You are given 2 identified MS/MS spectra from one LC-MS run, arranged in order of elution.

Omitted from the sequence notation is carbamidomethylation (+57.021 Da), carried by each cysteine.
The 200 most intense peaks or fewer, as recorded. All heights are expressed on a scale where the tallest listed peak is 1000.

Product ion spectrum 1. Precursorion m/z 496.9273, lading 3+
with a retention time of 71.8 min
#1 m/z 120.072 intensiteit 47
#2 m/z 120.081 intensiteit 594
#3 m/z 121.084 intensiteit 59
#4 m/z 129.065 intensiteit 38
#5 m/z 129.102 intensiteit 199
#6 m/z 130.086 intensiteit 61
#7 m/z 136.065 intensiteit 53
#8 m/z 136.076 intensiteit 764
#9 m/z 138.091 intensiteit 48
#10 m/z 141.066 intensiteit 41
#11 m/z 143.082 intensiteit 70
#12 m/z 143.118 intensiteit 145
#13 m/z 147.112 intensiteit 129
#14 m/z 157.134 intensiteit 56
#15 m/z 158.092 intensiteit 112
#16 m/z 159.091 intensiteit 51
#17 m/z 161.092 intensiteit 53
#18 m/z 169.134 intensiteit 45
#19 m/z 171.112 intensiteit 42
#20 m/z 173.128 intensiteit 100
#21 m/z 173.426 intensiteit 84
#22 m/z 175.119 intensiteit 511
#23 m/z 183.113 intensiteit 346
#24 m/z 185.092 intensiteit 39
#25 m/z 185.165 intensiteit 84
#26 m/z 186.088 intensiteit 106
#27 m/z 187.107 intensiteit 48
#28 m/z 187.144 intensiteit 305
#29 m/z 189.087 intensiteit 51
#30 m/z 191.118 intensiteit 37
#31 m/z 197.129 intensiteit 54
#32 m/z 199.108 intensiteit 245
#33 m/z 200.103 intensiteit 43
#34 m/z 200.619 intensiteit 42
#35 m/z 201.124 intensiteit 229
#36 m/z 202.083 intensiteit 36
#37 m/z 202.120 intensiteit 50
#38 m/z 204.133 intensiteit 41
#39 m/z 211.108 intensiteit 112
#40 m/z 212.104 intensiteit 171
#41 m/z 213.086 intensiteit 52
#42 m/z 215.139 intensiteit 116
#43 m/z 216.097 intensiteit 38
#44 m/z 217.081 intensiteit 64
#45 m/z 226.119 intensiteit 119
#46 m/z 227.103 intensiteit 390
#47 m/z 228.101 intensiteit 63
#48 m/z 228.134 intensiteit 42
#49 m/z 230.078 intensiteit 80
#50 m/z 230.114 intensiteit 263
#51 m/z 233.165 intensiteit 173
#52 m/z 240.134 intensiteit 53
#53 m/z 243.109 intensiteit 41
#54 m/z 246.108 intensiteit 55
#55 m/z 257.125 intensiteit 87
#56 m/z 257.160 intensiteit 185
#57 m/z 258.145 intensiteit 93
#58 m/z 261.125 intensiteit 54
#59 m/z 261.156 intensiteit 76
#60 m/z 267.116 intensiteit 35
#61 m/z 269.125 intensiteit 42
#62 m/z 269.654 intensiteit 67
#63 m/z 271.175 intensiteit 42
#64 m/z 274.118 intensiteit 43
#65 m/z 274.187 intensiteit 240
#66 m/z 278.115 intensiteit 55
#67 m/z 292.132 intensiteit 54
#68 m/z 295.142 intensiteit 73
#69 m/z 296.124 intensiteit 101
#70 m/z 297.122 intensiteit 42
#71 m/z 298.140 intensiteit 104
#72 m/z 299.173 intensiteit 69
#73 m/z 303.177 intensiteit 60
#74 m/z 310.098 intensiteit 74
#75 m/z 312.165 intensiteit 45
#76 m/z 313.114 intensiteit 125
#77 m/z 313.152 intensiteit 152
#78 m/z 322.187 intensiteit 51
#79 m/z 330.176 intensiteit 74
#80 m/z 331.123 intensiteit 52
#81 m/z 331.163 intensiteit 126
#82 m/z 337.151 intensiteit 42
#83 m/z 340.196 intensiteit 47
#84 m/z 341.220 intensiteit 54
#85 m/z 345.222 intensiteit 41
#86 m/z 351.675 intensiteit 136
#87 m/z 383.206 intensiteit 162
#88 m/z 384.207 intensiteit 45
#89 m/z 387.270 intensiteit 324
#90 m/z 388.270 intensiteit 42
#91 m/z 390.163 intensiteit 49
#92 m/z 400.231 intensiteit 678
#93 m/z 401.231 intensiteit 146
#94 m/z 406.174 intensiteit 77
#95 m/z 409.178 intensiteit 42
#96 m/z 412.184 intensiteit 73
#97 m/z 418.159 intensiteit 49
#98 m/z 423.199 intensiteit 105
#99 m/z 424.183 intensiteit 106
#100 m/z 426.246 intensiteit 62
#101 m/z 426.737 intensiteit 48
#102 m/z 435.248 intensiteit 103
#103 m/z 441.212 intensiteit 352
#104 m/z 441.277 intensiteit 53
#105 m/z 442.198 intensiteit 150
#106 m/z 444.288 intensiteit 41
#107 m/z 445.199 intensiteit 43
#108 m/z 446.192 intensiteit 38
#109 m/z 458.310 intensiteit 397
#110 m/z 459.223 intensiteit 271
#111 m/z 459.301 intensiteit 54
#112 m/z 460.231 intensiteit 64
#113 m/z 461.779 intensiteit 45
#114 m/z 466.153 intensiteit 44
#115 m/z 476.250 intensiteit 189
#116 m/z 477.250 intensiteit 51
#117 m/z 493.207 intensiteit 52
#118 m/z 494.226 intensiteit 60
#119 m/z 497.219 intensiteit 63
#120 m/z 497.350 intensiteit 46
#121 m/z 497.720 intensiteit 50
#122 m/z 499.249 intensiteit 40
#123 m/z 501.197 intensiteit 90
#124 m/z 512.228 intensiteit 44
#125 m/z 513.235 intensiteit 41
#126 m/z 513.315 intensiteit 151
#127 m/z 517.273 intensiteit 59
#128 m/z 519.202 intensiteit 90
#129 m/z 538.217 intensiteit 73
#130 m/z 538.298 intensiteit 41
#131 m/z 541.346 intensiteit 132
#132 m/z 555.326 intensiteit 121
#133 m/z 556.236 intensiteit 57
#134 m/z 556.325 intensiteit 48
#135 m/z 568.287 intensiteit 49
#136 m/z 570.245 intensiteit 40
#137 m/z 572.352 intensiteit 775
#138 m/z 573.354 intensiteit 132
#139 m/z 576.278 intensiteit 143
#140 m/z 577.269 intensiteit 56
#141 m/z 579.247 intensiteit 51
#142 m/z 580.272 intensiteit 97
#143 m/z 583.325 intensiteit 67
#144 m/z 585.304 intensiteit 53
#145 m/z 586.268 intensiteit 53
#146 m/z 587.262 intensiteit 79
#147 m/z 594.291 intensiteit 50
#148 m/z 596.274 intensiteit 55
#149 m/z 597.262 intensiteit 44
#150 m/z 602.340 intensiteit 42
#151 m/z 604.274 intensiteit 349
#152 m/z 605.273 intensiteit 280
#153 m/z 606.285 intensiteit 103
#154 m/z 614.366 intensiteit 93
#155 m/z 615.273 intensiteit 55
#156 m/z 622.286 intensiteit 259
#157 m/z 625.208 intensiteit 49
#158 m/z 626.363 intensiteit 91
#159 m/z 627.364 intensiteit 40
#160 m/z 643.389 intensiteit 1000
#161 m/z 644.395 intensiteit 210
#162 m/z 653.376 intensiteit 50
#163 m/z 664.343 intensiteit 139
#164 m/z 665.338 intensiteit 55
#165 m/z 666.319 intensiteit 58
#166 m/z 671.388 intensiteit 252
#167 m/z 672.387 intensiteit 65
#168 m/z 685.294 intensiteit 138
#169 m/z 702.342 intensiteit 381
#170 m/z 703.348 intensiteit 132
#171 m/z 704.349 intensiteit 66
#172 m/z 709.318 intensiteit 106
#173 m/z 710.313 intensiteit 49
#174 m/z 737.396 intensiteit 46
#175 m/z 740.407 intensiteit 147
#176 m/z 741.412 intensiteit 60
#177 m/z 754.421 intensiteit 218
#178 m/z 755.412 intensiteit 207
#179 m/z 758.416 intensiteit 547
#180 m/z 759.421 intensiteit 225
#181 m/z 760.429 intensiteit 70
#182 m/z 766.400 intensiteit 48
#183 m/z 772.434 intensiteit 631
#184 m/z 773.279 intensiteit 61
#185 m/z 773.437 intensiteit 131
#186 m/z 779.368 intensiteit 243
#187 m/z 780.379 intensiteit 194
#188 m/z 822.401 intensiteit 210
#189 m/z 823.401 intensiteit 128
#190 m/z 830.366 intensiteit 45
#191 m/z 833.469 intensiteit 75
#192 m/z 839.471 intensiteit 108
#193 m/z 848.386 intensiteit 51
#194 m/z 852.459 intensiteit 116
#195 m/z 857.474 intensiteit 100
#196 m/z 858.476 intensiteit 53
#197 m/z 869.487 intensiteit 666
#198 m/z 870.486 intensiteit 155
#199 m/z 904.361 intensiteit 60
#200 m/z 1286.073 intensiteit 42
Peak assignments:
158.092 → y1-NH3
161.092 → a2
175.119 → y1
189.087 → b2
200.619 → y3 2+
257.160 → y4 2+
299.173 → y5-NH3 2+
303.177 → y2
383.206 → y3-NH3
384.207 → y3-NH3 isotope
390.163 → a4
400.231 → y3
401.231 → y3 isotope
418.159 → b4
501.197 → b5-H2O
513.315 → y4
519.202 → b5
614.366 → y5
653.376 → y6-H2O
671.388 → y6
672.387 → y6 isotope
740.407 → y7-H2O
741.412 → y7-H2O isotope
758.416 → y7
759.421 → y7 isotope
760.429 → y7 2nd isotope
839.471 → y8-H2O
857.474 → y8
858.476 → y8 isotope
Interpretation: STNDTIVSGTLPQR
Conf.: almost certain, 99%
Calculated monoisotopic mass: 1487.7580 Da
Organism: Homo sapiens

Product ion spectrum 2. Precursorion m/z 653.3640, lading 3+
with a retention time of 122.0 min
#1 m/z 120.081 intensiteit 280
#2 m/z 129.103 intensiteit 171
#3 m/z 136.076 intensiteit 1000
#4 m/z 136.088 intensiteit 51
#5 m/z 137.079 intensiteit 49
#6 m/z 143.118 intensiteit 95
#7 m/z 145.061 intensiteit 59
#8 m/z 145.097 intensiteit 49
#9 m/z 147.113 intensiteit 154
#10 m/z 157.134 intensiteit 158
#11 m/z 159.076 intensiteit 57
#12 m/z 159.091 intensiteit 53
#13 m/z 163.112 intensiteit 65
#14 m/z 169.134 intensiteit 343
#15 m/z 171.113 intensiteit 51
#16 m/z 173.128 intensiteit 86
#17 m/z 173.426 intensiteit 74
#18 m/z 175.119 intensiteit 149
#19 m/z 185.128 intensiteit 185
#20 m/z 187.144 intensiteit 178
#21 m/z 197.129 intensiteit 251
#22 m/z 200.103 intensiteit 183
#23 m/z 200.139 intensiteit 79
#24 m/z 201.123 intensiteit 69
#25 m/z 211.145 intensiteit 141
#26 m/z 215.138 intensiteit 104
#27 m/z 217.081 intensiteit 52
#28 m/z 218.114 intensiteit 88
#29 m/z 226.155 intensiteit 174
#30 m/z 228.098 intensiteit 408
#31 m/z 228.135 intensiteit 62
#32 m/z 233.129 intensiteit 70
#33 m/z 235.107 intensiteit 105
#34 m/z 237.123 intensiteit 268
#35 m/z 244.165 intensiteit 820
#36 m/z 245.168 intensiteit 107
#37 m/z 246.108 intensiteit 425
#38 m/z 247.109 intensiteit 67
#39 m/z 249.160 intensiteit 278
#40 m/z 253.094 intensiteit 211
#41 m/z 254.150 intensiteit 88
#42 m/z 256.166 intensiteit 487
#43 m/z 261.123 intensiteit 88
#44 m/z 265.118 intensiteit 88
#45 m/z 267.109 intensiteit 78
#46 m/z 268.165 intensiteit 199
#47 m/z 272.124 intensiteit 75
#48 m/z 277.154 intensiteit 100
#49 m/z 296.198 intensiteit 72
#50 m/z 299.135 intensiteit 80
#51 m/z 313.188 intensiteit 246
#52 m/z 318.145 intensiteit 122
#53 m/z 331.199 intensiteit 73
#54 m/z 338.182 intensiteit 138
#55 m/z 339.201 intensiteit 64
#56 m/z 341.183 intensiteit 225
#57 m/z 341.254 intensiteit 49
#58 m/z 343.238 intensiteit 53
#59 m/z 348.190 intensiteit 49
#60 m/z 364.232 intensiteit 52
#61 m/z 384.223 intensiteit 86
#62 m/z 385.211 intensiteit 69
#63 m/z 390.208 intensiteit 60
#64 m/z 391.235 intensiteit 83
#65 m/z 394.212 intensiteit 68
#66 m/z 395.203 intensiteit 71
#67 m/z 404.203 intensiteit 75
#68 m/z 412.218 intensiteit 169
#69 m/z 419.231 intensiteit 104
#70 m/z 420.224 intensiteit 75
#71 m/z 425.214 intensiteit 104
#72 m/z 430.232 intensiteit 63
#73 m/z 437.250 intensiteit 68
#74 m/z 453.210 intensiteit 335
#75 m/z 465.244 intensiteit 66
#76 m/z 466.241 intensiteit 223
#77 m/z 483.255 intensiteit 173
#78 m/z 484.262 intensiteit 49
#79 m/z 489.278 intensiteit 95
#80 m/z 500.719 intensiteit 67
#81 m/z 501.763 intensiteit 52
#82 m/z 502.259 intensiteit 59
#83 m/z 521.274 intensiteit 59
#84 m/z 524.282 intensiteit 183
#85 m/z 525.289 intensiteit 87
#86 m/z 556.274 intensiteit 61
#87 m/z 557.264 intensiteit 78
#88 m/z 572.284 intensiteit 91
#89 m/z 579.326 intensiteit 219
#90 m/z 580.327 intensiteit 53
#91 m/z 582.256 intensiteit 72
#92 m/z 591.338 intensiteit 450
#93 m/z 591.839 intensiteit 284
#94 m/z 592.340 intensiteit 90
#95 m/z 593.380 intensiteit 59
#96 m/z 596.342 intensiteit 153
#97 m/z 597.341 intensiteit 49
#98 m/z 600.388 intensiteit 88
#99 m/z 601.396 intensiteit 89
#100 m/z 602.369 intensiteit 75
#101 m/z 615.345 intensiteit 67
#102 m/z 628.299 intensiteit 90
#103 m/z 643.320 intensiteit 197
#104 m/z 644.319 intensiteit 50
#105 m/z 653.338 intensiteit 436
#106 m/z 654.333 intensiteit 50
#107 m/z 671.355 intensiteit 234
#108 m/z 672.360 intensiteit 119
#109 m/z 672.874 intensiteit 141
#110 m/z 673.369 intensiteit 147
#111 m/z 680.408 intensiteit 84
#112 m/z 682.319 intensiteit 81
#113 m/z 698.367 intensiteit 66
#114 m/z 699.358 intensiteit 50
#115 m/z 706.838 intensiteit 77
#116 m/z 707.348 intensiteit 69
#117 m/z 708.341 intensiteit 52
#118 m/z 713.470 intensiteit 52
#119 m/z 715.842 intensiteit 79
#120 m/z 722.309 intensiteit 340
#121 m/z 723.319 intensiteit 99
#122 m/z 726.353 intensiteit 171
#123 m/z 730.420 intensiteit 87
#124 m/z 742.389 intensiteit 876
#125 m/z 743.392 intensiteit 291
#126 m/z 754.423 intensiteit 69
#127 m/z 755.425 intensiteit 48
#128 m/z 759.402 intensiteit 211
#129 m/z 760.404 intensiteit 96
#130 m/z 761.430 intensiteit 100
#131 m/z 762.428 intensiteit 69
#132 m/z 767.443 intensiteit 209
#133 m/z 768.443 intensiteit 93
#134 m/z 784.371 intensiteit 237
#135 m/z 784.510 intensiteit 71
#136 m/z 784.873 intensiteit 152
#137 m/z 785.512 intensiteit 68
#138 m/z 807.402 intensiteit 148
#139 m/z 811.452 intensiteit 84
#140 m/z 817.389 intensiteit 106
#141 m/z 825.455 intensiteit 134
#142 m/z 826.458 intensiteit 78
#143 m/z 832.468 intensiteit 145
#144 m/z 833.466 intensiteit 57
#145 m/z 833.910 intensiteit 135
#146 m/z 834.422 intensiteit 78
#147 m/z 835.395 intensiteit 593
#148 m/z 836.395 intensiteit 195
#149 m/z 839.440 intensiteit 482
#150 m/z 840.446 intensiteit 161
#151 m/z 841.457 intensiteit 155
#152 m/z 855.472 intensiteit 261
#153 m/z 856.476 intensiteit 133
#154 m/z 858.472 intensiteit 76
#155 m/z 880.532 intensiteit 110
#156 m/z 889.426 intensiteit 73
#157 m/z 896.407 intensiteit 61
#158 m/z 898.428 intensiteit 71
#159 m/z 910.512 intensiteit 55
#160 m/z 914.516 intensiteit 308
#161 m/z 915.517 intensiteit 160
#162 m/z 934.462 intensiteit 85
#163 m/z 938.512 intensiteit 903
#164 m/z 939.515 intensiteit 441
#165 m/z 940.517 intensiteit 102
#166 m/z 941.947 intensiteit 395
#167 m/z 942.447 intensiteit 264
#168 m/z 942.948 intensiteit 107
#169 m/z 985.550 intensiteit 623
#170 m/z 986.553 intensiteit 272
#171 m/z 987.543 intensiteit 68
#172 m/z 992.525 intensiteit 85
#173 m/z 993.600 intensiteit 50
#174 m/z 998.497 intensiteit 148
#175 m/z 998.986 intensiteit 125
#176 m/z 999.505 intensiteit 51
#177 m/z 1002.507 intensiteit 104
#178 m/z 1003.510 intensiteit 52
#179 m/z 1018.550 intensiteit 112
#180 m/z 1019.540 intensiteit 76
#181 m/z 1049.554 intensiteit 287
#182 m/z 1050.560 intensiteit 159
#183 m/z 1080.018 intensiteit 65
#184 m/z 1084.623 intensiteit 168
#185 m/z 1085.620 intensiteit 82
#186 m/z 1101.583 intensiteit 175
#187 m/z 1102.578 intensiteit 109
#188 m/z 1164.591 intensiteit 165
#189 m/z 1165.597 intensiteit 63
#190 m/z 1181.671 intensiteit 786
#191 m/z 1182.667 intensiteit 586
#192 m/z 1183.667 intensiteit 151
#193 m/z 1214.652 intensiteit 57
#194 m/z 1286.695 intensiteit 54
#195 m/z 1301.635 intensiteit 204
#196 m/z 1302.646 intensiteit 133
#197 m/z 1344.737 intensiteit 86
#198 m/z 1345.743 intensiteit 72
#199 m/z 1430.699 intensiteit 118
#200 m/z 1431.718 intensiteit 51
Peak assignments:
120.081 → Imm-F
129.103 → y1-H2O
136.076 → Imm-Y
137.079 → Imm-Y isotope
145.061 → b2
147.113 → y1
218.114 → a3
226.155 → y2-H2O
228.098 → b3-H2O
244.165 → y2
245.168 → y2 isotope
246.108 → b3
247.109 → b3 isotope
256.166 → int. LAA
268.165 → int. PVA
338.182 → int. SHL
341.183 → b4-H2O
343.238 → y3
348.190 → int. ALY
384.223 → y7 2+
412.218 → b5-H2O
419.231 → int. AALY
425.214 → int. SSHL
430.232 → b5
437.250 → int. SHLV
483.255 → b6-H2O
484.262 → b6-H2O isotope
591.338 → y11 2+
591.839 → y11 2+ isotope
592.340 → y11 2+ 2nd isotope
593.380 → y5
596.342 → b7-H2O
597.341 → b7-H2O isotope
672.874 → y12 2+
680.408 → y6
759.402 → b8-H2O
760.404 → b8-H2O isotope
767.443 → y7
768.443 → y7 isotope
914.516 → y8
915.517 → y8 isotope
985.550 → y9
986.553 → y9 isotope
1084.623 → y10
1085.620 → y10 isotope
1181.671 → y11
1182.667 → y11 isotope
1183.667 → y11 2nd isotope
1344.737 → y12
1345.743 → y12 isotope
Interpretation: SGTLAALYPVAFSSHLVPK
Conf.: almost certain, 99%
Calculated monoisotopic mass: 1957.0673 Da
Organism: Homo sapiens

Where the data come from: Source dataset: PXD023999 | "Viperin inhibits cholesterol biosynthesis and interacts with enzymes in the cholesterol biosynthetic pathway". Derived from Homo sapiens. Sample details: strain: HEK293T; material: cells; genotype: 3x-FLAG-viperin overexpression; treatment: anti-FLAG pull-down; extract: anti-FLAG immunoprecipitation. Peptides were produced with trypsin as the protease. Spectra were acquired by HCD fragmentation; the instrument was Orbitrap Fusion.